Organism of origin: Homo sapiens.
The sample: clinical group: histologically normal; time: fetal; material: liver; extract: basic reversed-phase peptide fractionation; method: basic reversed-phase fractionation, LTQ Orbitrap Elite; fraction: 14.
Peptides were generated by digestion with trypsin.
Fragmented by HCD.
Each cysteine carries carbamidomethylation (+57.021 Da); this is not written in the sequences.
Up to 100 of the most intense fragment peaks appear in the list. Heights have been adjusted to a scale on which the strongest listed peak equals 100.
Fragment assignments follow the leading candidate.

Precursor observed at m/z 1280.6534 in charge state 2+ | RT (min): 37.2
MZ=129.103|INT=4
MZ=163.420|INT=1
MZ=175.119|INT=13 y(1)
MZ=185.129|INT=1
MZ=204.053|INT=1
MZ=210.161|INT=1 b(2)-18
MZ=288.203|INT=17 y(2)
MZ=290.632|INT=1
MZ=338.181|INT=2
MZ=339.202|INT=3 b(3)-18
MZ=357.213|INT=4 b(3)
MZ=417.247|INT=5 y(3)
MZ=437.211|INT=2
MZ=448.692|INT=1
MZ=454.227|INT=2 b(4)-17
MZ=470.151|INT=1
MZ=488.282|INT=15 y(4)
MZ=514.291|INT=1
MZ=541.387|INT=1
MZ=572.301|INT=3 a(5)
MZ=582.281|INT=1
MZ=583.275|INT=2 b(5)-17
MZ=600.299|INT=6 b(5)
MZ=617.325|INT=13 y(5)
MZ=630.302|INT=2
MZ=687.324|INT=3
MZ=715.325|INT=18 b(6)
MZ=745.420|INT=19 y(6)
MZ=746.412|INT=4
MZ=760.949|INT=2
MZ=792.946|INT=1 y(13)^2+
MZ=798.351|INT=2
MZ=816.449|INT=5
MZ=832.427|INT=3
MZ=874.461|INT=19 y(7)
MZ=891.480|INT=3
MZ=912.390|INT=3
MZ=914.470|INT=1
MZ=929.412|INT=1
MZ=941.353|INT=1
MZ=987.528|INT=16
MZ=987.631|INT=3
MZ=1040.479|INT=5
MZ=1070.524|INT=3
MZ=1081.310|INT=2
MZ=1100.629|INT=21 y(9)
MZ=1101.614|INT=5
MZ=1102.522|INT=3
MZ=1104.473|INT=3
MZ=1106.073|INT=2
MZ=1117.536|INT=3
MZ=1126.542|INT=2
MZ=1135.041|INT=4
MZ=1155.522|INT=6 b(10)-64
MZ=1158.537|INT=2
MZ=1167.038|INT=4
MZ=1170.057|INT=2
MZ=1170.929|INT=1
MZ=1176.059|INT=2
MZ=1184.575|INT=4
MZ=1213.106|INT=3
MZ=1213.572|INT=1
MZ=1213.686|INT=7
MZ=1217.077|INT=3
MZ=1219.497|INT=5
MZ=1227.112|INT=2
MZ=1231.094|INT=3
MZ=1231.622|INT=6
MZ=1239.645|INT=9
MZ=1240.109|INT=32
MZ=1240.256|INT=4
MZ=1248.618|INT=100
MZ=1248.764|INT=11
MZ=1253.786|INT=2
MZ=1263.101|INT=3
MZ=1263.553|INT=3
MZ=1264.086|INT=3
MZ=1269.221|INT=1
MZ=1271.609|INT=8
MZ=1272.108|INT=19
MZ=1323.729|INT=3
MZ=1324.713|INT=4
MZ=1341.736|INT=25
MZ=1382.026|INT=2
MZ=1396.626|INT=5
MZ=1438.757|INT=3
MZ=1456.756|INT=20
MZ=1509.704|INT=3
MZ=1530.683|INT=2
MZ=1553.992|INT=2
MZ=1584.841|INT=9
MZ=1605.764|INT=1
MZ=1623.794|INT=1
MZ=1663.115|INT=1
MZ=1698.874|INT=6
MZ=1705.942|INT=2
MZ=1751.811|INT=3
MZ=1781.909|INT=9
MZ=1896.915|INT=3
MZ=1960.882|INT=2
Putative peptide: KVENEDM[Oxidation]NKDQILLEKEAELR (confidence 99%)
Precursor mass error: +2.8 ppm; Share of listed intensity explained: 27%; Bonds covered: 12 of 20; Residues whose order the peaks leave open: K1-E3, N4-E5, M7-N8, K9-I12